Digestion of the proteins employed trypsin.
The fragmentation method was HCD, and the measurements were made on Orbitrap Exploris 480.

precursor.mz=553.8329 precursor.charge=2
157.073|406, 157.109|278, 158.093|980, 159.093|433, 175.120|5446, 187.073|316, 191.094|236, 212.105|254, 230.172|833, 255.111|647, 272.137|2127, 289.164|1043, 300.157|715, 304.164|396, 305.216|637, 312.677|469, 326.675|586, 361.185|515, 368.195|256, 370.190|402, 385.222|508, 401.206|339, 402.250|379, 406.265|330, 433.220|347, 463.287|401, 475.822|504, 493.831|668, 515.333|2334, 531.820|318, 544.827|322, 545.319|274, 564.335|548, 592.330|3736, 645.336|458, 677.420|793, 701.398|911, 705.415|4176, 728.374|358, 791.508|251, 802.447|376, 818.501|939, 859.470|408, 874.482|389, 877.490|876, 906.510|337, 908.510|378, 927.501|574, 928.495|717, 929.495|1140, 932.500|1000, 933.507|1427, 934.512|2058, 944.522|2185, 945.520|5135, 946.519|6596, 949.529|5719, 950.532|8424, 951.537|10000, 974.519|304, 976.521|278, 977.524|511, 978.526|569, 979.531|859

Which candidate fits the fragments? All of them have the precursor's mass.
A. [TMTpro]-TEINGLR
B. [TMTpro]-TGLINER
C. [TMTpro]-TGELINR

C.

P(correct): 0.99
Peaks accounted for: 175.120 [y1] | 289.164 [y2] | 402.250 [y3] | 515.333 [y4] | 701.398 [y6] | 406.265 [b1] | 463.287 [b2] | 592.330 [b3] | 705.415 [b4] | 818.501 [b5] | 157.109 [y1-H2O] | 158.093 [y1-NH3] | 272.137 [y2-NH3] | 385.222 [y3-NH3] | 564.335 [a3] | 677.420 [a4] | 544.827 [parent-H2O++] | 545.319 [parent-NH3++] | 300.157 [internal GEL] | 305.216 [cleaved tag]